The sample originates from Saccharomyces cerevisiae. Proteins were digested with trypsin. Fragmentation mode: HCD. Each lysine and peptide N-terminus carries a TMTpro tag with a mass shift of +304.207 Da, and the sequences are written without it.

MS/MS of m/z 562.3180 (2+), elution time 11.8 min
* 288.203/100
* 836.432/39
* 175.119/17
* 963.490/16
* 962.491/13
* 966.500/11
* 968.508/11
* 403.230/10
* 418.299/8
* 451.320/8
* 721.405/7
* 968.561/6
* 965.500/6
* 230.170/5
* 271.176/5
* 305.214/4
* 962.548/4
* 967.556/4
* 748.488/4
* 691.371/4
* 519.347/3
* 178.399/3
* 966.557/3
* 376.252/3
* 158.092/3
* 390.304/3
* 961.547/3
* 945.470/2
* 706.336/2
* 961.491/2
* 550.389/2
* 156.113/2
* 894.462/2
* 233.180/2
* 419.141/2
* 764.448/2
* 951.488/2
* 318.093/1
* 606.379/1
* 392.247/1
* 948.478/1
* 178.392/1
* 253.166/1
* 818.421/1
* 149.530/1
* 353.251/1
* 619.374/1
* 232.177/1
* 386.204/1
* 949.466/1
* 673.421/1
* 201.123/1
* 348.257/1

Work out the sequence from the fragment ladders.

The neutral mass calculated from the precursor m/z 562.3180 and charge 2+ is 1122.621 Da.

Start at 19.018 (water plus a proton) and follow the y series from the C-terminus:
y1 175.119: +156.101 = R
y2 288.203: +113.084 = L/I
y3 403.230: +115.027 = D
y 706.336: +303.106 = a gap, left open
Gap from the last y ion to MH+: 417.29 = L/I with the terminal +304.21

b series, read from the N-terminus, starting from a proton (1.007):
b1 418.299: +417.292 = L/I with the terminal +304.21
b2 519.347: +101.048 = T
b3 606.379: +87.032 = S
b4 721.405: +115.026 = D
b5 836.432: +115.027 = D
Step from the last b ion to MH+ less water: 269.19 = a gap that may be L/I + R (this step gives no order)

For the matched peptide, LTSDDIR, the calculated mass is 1122.621 Da. The masses do not tell L from I, so that choice is not read from the ladders.

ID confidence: 0.99
Fragment annotation: 175.119 (y(1)); 288.203 (y(2)); 403.230 (y(3)); 706.336 (y(6)); 418.299 (b(1)); 519.347 (b(2)); 606.379 (b(3)); 721.405 (b(4)); 836.432 (b(5)); 158.092 (y(1)-NH3); 271.176 (y(2)-NH3); 386.204 (y(3)-NH3); 818.421 (b(5)-H2O); 390.304 (a(1)); 318.093 (internal SDD); 419.141 (internal TSDD); 305.214 (cleaved tag)